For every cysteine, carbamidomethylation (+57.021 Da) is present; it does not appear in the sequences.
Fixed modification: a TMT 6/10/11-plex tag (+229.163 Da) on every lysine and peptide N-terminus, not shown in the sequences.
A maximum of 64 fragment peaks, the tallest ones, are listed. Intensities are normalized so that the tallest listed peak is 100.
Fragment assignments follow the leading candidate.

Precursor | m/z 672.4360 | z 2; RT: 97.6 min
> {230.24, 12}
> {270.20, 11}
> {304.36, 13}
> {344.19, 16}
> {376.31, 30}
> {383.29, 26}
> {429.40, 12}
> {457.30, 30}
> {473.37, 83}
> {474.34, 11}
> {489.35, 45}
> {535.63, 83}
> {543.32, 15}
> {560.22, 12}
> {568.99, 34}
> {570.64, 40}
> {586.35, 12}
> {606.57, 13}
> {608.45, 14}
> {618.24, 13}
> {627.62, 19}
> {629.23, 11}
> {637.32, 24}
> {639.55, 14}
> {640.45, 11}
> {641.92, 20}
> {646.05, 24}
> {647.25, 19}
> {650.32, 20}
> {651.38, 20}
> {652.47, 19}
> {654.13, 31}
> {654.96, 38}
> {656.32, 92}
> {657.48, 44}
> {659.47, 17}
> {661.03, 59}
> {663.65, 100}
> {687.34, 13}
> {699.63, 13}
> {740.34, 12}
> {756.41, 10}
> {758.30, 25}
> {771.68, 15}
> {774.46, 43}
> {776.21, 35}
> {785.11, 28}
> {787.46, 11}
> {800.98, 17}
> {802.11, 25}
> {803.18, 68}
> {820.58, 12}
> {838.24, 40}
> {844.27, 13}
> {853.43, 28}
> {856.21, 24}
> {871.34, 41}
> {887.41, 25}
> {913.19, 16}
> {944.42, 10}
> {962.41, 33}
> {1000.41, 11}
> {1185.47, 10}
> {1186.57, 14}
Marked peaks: 376.31: y1 | 473.37: y2 | 586.35: y3 | 687.34: y4 | 774.46: y5 | 887.41: y6 | 344.19: b1 | 457.30: b2 | 758.30: b5 | 871.34: b6 | 639.55: b4-H2O | 740.34: b5-H2O | 853.43: b6-H2O | 429.40: a2 | 663.65: precursor-H2O 2+ | 474.34: y2 M+1
Proposed peptide: NLLSTLPK
Probability correct: 99%
Modifications: only the fixed ones; Intensity explained: 29%; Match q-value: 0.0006; Source protein: Leucine-rich repeat and calponin homology domain-containing protein 2 (LRCH2, Q5VUJ6); Protein positions: 167-174; Neutral mass: 1342.857 Da; Stretches of unproven order: none

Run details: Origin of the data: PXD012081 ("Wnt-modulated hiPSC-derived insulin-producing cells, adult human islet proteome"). In terms of species, the sample is from Homo sapiens. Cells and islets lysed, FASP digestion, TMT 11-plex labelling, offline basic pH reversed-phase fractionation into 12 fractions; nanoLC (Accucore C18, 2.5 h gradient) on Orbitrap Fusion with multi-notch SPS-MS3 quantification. Sample conditions: run type: fraction series; material: hiPSC-derived pancreatic endocrine cells and adult pancreatic islets (mixed in TMT pool); extract: basic pH reversed-phase peptide fraction. Protein cleavage by trypsin. Recorded with CID fragmentation (instrument: Orbitrap Fusion). Expect fragment mass errors of up to 0.5 m/z.